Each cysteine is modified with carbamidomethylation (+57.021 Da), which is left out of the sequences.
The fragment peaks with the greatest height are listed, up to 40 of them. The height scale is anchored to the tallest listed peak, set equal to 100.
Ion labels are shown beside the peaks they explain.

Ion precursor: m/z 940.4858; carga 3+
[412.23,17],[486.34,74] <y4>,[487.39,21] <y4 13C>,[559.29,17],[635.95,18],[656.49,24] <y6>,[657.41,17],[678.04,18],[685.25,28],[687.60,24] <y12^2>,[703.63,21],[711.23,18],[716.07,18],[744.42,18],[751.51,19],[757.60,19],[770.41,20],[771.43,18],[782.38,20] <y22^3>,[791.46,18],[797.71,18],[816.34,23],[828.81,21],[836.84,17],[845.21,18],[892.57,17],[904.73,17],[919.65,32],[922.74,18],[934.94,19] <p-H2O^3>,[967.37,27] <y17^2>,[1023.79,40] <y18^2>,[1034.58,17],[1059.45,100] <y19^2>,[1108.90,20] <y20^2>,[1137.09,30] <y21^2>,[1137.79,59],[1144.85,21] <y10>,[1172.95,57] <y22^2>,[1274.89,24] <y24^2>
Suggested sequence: GDVGM(ox)AGVAIDTVEDTKILFDGIPLEK
Match probability: 99%
Elemental formula: C124H203N29O43S; Calculated mass: 2818.4310 Da; Error: +1.6 ppm; Share of listed intensity explained: 48%; Bonds covered: 11 of 26; Neutral mass: 2818.436 Da; Stretches of unproven order: G1-V3, G4-M5, D11-D15, T16-K17, I18-D21, G22-I23, P24-K27

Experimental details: Proteolysis was carried out with trypsin. These spectra were measured on Orbitrap Eclipse. Low-resolution MS/MS; allow 0.5 m/z on fragment masses.